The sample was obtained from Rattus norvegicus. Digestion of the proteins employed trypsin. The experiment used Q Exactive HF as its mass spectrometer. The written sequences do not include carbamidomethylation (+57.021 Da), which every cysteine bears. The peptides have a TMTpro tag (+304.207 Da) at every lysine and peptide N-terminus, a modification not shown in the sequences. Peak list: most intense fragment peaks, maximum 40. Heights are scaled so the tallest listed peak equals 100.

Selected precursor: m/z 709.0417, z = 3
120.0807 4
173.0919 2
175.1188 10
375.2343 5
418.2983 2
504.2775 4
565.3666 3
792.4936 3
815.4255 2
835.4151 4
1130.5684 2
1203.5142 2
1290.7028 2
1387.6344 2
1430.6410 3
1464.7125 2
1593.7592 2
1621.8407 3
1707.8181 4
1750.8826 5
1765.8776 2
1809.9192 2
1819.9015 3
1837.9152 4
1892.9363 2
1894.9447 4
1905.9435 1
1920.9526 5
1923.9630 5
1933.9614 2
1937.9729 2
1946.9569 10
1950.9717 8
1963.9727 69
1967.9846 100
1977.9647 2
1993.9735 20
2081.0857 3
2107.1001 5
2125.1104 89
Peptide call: LFIGGLSFETTEESLR with a sodium ion in place of a proton (+21.982 Da) (unlocalised) [good, 90%]
Protein: Heterogeneous nuclear ribonucleoproteins A2/B1 (Hnrnpa2b1, A7VJC2)
Residues: 23-38
Neutral mass: 2124.103 Da
Assigned peaks:
| m/z | ion |
|---|---|
| 175.1188 | y(1) |
| 375.2343 | y(3) |
| 504.2775 | y(4) |
| 835.4151 | y(7) |
| 1707.8181 | y(15) |
| 418.2983 | b(1) |
| 565.3666 | b(2) |
| 792.4936 | b(5) |
| 1290.7028 | b(9) |
| 1621.8407 | b(12) |
| 1750.8826 | b(13) |
| 1837.9152 | b(14) |
| 1203.5142 | y(10)-NH3 |
| 1430.6410 | y(13)-NH3 |
| 1819.9015 | b(14)-H2O |
| 1809.9192 | a(14) |
| 2125.1104 | prec |
| 120.0807 | immonium F |